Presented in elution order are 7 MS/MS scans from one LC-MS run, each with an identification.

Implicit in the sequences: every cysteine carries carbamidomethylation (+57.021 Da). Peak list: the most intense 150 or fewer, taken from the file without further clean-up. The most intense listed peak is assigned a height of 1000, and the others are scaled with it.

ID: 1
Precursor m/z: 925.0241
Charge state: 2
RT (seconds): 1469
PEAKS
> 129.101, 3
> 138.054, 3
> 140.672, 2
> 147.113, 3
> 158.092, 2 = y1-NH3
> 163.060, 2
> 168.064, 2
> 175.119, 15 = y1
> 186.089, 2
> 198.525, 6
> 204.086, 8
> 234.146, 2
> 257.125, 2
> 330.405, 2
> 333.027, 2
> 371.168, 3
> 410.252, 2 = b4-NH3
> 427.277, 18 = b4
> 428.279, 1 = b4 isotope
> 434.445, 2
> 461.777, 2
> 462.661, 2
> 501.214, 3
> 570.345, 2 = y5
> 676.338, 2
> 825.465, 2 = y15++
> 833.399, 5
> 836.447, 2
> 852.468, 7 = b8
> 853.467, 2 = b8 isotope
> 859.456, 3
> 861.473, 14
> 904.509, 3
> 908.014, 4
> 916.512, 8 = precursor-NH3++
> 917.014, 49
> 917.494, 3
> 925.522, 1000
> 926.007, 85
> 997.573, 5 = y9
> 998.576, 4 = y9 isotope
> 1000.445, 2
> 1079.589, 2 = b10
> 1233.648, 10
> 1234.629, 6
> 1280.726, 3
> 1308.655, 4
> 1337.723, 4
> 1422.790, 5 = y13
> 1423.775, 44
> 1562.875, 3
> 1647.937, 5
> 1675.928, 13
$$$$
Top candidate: KAARPAQENISLGPQIR (fairly confident)
Protein match: 40S ribosomal protein S14 (SMACR_02109, A0A8S8ZK84)
Measured neutral mass: 1848.034 Da

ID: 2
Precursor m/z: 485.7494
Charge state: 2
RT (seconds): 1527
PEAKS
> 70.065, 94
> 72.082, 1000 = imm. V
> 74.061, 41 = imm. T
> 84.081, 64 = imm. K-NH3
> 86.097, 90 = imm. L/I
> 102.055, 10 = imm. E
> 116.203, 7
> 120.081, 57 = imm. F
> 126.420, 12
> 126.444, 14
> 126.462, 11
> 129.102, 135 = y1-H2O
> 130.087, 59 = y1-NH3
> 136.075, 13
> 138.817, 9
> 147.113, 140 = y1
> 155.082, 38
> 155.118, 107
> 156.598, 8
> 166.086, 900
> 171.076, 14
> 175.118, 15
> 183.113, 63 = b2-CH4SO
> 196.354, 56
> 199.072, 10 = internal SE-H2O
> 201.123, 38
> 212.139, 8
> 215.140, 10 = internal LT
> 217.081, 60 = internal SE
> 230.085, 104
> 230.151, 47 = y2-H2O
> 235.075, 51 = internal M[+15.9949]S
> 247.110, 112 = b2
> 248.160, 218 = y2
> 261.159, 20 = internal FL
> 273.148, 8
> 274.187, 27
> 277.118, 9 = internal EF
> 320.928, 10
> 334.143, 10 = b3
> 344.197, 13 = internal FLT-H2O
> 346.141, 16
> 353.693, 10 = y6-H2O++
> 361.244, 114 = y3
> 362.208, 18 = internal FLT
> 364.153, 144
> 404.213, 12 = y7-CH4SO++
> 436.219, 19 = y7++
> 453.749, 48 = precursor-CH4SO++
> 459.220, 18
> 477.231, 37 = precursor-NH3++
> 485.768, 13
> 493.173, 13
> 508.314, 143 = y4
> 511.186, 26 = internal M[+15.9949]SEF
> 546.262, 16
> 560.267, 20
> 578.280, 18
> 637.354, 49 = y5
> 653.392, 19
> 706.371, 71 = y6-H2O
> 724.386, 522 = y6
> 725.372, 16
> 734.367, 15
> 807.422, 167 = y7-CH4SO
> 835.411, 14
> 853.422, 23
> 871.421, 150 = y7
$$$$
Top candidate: VM[+15.9949]SEFLTK (confident)
Protein match: PWWP domain-containing protein (SMACR_04341, A0A8S9A1I4)
Measured neutral mass: 969.484 Da

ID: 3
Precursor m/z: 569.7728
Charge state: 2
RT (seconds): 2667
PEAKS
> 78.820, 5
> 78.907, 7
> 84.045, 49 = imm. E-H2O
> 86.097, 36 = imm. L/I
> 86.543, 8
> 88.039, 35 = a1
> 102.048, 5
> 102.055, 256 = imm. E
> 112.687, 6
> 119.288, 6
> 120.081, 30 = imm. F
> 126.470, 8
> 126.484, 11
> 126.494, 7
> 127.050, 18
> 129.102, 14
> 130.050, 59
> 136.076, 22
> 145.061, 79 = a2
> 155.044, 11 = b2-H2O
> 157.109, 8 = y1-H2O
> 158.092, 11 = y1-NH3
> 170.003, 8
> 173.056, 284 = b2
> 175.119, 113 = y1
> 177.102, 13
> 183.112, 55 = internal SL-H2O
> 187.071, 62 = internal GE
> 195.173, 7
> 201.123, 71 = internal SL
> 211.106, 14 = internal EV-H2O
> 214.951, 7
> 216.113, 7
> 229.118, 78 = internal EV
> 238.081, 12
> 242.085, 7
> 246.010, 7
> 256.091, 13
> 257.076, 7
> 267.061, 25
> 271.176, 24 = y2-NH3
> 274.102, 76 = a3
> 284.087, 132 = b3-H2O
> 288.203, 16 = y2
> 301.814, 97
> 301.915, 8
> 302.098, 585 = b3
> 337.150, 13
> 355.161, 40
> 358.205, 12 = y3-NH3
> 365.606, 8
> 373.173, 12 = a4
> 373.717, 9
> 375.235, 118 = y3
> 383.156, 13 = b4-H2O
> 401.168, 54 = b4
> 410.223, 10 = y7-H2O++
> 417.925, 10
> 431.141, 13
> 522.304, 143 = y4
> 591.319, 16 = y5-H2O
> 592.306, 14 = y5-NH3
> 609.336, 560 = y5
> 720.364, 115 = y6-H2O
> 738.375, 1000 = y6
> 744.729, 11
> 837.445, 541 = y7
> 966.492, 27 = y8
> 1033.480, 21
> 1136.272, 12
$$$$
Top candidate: DGEVESFSLR (confident)
Protein match: Nudix hydrolase domain-containing protein (SMACR_03804, A0A8S9A3X7)
Measured neutral mass: 1137.531 Da

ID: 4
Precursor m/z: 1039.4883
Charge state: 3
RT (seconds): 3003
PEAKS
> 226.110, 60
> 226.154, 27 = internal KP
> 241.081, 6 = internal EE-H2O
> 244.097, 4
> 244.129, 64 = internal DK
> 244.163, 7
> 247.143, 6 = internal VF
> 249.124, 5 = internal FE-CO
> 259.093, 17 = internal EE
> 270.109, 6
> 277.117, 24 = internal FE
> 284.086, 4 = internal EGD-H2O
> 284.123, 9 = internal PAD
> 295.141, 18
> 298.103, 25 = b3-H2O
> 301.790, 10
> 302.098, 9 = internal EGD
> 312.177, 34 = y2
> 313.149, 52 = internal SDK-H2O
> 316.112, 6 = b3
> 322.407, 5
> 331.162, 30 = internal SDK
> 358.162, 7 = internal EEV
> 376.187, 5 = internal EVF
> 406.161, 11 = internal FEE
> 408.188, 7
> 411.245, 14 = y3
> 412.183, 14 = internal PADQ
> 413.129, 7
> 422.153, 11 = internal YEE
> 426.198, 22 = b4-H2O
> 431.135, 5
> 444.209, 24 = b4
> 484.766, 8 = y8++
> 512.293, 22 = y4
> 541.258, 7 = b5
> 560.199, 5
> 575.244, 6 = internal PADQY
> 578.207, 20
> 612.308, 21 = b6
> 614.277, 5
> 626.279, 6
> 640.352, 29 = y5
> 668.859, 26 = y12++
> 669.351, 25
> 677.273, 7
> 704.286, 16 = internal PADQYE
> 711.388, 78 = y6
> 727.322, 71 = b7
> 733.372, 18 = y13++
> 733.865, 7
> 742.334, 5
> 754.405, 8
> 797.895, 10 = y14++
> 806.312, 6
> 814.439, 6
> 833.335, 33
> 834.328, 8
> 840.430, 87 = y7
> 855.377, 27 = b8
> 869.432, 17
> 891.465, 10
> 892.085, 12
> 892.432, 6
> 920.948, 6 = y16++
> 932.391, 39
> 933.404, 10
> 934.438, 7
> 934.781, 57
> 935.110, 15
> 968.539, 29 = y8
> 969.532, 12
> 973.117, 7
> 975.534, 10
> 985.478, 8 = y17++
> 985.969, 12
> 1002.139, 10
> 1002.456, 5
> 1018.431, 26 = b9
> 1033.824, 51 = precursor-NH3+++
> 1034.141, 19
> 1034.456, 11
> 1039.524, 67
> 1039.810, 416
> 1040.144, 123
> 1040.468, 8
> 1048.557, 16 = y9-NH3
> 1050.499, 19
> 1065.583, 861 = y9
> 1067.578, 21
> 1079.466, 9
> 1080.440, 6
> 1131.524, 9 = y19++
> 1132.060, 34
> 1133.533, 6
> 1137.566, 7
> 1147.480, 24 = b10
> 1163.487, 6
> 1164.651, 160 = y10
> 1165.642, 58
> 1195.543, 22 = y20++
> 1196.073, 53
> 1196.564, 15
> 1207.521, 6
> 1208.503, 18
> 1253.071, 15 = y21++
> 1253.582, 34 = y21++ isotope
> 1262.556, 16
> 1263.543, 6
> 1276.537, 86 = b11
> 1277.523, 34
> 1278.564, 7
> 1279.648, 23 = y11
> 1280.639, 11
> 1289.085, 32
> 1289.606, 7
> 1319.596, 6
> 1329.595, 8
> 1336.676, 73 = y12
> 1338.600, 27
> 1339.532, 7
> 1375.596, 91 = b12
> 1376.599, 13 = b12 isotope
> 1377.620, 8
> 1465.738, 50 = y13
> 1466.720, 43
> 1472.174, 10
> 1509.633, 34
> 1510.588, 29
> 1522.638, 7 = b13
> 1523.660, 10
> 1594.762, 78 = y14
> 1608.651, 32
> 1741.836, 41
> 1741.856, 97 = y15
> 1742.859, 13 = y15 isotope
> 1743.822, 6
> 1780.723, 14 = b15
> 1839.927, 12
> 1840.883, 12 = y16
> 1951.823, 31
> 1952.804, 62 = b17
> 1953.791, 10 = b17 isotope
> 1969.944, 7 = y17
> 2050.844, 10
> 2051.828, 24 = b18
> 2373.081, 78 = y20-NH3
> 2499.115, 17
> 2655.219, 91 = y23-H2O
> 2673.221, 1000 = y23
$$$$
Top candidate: [+42.0106]-ASDKPADQYEEVFEEGDVPKEAQTVHR (confident)
Protein match: Pyruvate carboxylase (SMACR_05967, A0A8S8ZUM7)
Measured neutral mass: 3115.443 Da

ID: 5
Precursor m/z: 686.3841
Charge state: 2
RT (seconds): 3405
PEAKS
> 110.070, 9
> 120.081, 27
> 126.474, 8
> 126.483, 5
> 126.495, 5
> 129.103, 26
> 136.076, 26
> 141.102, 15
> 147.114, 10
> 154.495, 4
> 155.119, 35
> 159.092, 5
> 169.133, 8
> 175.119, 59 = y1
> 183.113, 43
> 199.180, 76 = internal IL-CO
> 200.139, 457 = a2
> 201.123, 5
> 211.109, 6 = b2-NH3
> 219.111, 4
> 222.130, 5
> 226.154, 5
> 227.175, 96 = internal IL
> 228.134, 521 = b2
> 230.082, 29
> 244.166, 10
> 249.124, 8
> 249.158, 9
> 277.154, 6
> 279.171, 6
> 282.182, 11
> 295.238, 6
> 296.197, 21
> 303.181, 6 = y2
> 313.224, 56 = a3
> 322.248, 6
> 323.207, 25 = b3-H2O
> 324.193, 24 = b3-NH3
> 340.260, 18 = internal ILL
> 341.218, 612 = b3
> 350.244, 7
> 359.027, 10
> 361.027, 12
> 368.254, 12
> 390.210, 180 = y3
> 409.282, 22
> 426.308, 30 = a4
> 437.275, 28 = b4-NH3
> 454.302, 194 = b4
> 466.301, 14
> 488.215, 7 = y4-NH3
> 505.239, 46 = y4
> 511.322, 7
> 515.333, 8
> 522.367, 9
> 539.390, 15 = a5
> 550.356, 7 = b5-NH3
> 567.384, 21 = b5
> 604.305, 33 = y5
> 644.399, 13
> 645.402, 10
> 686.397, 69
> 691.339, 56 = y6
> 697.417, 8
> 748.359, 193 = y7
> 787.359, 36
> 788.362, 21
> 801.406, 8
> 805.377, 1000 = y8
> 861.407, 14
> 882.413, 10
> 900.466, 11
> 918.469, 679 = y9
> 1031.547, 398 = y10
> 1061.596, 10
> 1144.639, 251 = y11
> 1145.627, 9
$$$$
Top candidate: NILLLGGSVDSQR (confident)
Protein match: Dynein light intermediate chain (SMACR_06004, A0A8S8ZEQ0)
Measured neutral mass: 1370.754 Da

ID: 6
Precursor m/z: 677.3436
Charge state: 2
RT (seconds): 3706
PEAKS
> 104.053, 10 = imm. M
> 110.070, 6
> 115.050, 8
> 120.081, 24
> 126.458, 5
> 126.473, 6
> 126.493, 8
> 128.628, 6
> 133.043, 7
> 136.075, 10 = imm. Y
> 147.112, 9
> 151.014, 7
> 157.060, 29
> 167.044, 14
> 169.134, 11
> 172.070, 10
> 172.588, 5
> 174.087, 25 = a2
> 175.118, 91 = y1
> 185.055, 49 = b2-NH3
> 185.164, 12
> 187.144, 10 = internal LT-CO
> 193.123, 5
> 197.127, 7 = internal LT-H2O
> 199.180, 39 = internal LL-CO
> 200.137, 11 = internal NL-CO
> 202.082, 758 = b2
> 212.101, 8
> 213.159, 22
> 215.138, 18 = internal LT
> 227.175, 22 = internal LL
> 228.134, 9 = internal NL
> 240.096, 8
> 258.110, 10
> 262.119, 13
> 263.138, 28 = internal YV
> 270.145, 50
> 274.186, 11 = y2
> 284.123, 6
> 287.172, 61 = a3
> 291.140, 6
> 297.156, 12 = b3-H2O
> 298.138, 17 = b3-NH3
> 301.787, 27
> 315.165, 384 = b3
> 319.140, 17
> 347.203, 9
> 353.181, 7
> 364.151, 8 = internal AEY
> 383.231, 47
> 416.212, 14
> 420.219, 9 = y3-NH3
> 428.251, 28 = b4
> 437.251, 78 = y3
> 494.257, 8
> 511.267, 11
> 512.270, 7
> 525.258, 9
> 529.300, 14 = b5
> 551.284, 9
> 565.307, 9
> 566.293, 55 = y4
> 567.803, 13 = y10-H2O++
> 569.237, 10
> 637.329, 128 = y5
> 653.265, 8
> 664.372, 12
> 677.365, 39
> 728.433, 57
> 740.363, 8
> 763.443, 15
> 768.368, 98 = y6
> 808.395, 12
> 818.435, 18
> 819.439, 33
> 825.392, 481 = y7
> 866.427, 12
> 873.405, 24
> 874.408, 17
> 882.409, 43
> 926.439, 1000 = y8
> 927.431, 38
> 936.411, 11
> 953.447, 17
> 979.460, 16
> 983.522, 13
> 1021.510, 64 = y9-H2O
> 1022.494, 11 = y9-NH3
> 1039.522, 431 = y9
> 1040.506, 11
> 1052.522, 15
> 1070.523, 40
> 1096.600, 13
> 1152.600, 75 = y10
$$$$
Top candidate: SNLLTGMAEYVR (confident)
Protein match: Protein farnesyltransferase subunit beta (SMACR_07927, A0A8S8ZSZ3)
Measured neutral mass: 1352.673 Da

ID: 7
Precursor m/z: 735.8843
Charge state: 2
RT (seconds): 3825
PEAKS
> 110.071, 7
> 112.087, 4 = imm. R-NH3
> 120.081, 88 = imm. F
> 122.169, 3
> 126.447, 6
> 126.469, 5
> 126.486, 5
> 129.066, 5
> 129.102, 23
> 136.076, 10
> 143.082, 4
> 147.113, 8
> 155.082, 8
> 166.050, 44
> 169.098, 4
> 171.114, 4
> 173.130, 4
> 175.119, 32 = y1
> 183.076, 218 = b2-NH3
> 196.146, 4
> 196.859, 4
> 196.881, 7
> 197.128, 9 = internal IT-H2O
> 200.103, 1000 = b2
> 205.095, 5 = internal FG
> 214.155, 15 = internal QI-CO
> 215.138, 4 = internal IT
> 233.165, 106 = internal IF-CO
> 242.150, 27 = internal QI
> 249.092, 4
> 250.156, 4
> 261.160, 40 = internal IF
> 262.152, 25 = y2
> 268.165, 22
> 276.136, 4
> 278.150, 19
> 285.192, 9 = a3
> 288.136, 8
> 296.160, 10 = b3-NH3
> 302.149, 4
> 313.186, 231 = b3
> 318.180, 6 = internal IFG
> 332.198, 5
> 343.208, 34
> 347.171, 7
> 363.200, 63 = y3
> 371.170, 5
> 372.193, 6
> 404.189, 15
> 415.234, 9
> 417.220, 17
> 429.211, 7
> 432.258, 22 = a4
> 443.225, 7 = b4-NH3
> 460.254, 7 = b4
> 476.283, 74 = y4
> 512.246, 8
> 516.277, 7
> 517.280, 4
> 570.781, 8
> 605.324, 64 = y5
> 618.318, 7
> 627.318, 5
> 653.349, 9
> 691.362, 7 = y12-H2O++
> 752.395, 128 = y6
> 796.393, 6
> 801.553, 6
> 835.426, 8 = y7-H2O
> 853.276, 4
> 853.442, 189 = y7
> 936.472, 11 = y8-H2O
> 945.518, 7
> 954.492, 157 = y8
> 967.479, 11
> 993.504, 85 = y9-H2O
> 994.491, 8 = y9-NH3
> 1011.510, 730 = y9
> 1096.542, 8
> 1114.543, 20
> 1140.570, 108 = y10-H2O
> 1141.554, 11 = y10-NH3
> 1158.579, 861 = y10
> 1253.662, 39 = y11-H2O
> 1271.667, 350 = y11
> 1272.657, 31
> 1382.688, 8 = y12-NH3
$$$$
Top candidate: AQIFGTTFEITSR (confident)
Protein match: Mitogen-activated protein kinase (SMACR_09127, A0A8S8ZEY7)
Measured neutral mass: 1469.754 Da

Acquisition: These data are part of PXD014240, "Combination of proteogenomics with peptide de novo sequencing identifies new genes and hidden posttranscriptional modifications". Sample species: Sordaria macrospora. The sample: strain: R19027 (wild type); genotype: wild type; genome: PRJNA391581; material: mycelium; time: 7 days; medium: BMM liquid medium; method: trypsin digestion, pH 8. Proteolytic enzyme: trypsin.